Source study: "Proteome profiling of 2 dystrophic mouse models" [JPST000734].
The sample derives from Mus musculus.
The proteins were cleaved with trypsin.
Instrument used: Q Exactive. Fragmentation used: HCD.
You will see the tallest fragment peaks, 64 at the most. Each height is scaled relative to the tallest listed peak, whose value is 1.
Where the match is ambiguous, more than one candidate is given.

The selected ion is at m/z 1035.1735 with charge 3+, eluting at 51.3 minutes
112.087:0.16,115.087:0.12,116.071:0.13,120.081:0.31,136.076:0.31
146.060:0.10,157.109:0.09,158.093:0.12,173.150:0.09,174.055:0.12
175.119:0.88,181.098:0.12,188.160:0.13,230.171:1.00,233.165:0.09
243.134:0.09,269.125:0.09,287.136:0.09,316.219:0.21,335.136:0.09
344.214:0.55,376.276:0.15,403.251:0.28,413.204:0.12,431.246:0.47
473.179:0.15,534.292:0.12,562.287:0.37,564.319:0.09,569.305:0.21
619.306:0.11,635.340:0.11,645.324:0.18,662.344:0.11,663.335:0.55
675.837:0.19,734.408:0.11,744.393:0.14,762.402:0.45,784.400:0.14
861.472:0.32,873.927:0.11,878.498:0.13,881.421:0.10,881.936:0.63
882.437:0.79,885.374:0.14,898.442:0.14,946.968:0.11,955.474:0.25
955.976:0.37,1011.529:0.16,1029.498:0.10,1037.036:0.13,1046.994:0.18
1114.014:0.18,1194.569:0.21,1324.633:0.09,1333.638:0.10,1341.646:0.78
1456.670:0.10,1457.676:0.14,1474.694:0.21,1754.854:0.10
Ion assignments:
230.171: intact tag
175.119: y(1)
882.437: b(13) 2+ M+1
1341.646: y(12)
881.936: b(13) 2+
663.335: b(4)
344.214: b(1)
431.246: b(2)
762.402: b(5)
562.287: b(3)
955.976: y(17) 2+ M+1
861.472: b(6)
136.076: Y immonium
120.081: F immonium
403.251: a(2)
955.474: y(17) 2+
316.219: a(1)
1194.569: b(8)
675.837: b(9) 2+
645.324: b(4)-H2O
1046.994: b(17) 2+
1011.529: y(8)
112.087: R-NH3 immonium
1457.676: y(13) M+1
898.442: y(7)
784.400: y(6)
744.393: b(5)-H2O
158.093: y(1)-NH3
413.204: int. PTVD
534.292: a(3)
946.968: y(17)-NH3 2+
635.340: a(4)
734.408: a(5)
1029.498: prec-NH3 3+
1456.670: y(13)
1333.638: b(9)-NH3
881.421: y(7)-NH3
564.319: y(4)
243.134: int. EI
287.136: y(2)-NH3
157.109: y(1)-H2O
335.136: int. NGY
Possible peptides:
1. [TMT6plex]-NSMTVVW[Dioxidation]DRPTVDGGSEINGYFLER	0.90
Chemical formula: C132[13C]4H208N35[15N]O45S; Monoisotopic mass: 3102.4920 Da; Explained intensity: 81%; Bond coverage: 15 of 24; Protein match: Titin (Ttn, A2ASS6); Taxon: Mus musculus; Neutral mass: 3102.499 Da; Order taken from the database: W7-D8, P10-V12, G14-E17, G20-Y21, F22-E24